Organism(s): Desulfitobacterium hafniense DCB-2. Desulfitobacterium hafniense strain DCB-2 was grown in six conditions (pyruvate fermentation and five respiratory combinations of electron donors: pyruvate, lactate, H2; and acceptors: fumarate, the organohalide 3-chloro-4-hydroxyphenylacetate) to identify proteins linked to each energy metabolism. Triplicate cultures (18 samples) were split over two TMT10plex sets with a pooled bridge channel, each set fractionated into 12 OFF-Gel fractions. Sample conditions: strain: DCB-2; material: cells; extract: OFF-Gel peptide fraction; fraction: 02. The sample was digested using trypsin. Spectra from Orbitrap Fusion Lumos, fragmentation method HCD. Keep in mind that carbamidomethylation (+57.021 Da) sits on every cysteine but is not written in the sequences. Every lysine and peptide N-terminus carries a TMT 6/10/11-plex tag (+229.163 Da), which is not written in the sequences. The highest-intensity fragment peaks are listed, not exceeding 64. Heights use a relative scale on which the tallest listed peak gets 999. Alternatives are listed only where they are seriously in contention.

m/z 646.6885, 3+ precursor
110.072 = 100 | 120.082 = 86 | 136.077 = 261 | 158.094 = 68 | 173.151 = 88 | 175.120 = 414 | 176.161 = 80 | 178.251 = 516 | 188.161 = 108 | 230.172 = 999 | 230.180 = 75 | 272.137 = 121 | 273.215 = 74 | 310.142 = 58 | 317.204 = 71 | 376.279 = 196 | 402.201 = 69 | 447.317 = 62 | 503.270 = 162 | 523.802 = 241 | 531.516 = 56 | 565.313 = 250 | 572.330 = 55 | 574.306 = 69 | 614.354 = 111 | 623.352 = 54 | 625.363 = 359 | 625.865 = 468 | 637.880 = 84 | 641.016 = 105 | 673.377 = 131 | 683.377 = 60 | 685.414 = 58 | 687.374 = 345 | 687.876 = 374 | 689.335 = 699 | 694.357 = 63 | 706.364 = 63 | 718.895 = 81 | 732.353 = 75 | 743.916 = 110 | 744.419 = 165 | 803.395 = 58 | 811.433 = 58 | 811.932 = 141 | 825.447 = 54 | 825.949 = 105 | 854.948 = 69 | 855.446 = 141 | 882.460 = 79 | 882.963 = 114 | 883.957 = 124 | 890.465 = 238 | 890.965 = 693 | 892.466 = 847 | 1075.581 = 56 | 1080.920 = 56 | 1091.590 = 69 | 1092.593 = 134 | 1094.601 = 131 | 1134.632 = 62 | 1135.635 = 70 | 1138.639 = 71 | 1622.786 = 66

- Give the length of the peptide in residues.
  It contains 13 residues.

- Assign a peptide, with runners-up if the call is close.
  SGEADKPTELYNR, confident, 99%

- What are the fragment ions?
  136.077 Y immonium; 158.094 y1-NH3; 175.120 y1; 230.172 cleaved tag; 272.137 y2-NH3; 317.204 b1; 503.270 b3; 523.802 b6++; 565.313 y4; 572.330 b7++; 574.306 b4; 625.363 y8++; 625.865 y8++ 13C; 641.016 precursor-NH3+++; 673.377 EADK internal; 685.414 KPTE internal; 687.374 b9++; 687.876 b9++ 13C; 689.335 b5; 694.357 y5; 743.916 b10++; 744.419 b10++ 13C; 811.433 y12++; 825.447 b11++; 825.949 b11++ 13C; 892.466 y7